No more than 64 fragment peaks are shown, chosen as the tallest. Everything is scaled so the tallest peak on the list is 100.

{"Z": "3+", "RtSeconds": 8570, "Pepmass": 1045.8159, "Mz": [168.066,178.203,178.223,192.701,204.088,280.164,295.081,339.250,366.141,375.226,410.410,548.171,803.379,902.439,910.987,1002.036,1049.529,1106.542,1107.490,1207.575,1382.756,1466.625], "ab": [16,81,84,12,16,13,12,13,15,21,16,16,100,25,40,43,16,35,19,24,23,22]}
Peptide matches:
#1 YRGDQDATMSILDISMMTGFVPDTDDLK: toss-up, 60%
#2 other: toss-up, 40%
Assigned peaks: 375.226 = y3+, 803.379 = y7+, 902.439 = y8+, 1049.529 = y9+, 1106.542 = y10+, 1207.575 = y11+

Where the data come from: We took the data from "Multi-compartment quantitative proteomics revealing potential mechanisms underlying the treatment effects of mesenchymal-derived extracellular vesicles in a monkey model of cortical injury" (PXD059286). Organism: Macaca mulatta. Conditions of this sample: material: depleted plasma; health: cortical injury of primary motor cortex; time: 14 days after injury (before second infusion). Cleavage enzyme: trypsin. The instrument in this experiment was Orbitrap Fusion Lumos; ions were fragmented by HCD.